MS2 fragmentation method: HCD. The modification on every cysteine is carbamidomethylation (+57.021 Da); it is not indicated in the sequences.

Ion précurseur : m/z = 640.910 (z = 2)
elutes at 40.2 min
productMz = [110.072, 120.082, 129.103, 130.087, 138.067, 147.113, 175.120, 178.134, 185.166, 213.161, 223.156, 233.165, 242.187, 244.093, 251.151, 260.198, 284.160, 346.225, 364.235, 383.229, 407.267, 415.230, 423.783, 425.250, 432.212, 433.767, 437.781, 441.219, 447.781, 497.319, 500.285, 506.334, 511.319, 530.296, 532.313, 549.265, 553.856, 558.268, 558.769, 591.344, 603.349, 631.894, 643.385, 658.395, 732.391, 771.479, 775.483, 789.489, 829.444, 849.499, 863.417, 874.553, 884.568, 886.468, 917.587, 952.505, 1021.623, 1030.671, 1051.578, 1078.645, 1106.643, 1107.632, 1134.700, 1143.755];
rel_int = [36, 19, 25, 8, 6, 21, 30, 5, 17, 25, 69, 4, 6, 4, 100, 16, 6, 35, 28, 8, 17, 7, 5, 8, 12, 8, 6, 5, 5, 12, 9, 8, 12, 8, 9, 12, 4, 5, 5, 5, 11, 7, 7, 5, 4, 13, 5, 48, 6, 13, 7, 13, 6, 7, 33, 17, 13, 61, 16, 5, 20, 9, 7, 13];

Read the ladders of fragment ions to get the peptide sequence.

Precursor at m/z 640.910 and 2+, hence neutral mass 1279.805 Da.

y ladder from the C-terminus, baseline water + proton = 19.018:
y1 147.113: +128.095 = K
y2 260.198: +113.085 = L/I
y3 407.267: +147.069 = F
y4 506.334: +99.067 = V
y(n) 789.489: +283.155 = a gap that this step does not resolve
y(n) 917.587: +128.098 = K
y(n) 1030.671: +113.084 = L/I
y(n) 1143.755: +113.084 = L/I
Gap between the last y ion and the whole peptide (MH+): 137.06 = H

Beginning at a proton (1.007), read the b ions from the N-terminus:
b2 251.151: +250.144 = a gap (could be H + L/I, in either order)
b3 364.235: +113.084 = L/I
b(n) 775.483: +411.248 = a gap that this step does not resolve
b(n) 874.553: +99.070 = V
b(n) 1021.623: +147.070 = F
b(n) 1134.700: +113.077 = L/I
From the end of the b ladder to the whole peptide (MH+, less water): 128.10 = K

These singly charged ions give only part of the sequence: HLLK(283.155 Da)VFLK. Any L could be I.

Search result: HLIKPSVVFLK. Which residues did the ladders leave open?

283.155: PSV, 283.153 by calculation
Its calculated mass is 1279.802 Da, and the precursor gives 1279.805.

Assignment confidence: 99%
Assignments:
110.072  H immonium
120.082  F immonium
129.103  y1-H2O
130.087  y1-NH3
147.113  y1
223.156  a2
242.187  y2-H2O
251.151  b2
260.198  y2
284.160  internal-PSV
346.225  b3-H2O
364.235  b3
383.229  internal-PSVV
407.267  y3
437.781  b8²⁺
506.334  y4
511.319  b9²⁺
530.296  internal-PSVVF
643.385  internal-PSVVFL
771.479  y7-H2O
775.483  b7
789.489  y7
874.553  b8
917.587  y8
1021.623  b9
1030.671  y9
1134.700  b10
1143.755  y10